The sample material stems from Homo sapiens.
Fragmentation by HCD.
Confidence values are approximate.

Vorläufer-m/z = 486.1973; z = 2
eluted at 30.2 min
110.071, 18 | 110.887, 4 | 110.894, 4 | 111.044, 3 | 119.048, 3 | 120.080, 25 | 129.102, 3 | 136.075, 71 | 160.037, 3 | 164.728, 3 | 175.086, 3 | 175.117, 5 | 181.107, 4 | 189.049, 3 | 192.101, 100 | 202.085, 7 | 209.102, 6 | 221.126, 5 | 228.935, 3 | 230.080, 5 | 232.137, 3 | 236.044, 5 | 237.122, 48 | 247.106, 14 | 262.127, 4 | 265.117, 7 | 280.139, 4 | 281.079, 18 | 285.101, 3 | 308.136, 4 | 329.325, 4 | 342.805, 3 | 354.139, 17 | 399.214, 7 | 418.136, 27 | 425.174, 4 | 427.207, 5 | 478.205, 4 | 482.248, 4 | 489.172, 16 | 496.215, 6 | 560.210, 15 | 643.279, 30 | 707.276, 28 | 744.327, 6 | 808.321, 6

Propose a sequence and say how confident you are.
YTFAAHM[+15.9949]D
Probability correct: 0.99
Could also be: -

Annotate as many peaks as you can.
- Imm-H, 110.071
- Imm-F, 120.080
- Imm-Y, 136.075
- internal AH-CO, 181.107
- internal AH, 209.102
- a2, 237.122
- b2-H2O, 247.106
- b2, 265.117
- internal AAH, 280.139
- y2, 281.079
- internal HM[+15.9949], 285.101
- y6++, 354.139
- y3, 418.136
- y4-CH4SO, 425.174
- internal FAAH, 427.207
- y4, 489.172
- y5-CH4SO, 496.215
- y5, 560.210
- y6-CH4SO, 643.279
- y6, 707.276
- y7-CH4SO, 744.327
- y7, 808.321

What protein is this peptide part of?
Transmembrane emp24 domain-containing protein 2 (TMED2, Q15363), residues 80 to 87.

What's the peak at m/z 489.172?
The signal at m/z 489.172 is annotated y4: the last 4 residues (AHMD), charge 1+.